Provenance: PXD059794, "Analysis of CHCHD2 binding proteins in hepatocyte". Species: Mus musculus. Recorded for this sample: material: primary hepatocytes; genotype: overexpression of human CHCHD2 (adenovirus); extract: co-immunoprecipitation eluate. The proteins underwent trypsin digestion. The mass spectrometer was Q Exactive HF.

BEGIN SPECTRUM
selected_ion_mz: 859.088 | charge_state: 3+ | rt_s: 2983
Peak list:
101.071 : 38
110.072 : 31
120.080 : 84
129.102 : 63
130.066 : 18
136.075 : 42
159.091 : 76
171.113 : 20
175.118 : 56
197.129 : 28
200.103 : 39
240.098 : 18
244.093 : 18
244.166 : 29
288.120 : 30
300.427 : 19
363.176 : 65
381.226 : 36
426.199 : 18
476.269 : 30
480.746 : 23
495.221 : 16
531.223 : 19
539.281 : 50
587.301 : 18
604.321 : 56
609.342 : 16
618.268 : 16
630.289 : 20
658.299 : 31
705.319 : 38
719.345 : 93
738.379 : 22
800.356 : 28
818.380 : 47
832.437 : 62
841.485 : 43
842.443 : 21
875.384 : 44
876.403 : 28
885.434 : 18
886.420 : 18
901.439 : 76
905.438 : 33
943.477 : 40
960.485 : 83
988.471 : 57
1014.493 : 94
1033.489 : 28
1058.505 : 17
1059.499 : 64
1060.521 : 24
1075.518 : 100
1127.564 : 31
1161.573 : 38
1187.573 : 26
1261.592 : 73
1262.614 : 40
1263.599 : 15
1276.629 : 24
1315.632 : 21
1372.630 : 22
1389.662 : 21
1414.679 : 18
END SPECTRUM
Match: unknown
Precursor neutral mass: 2574.242 Da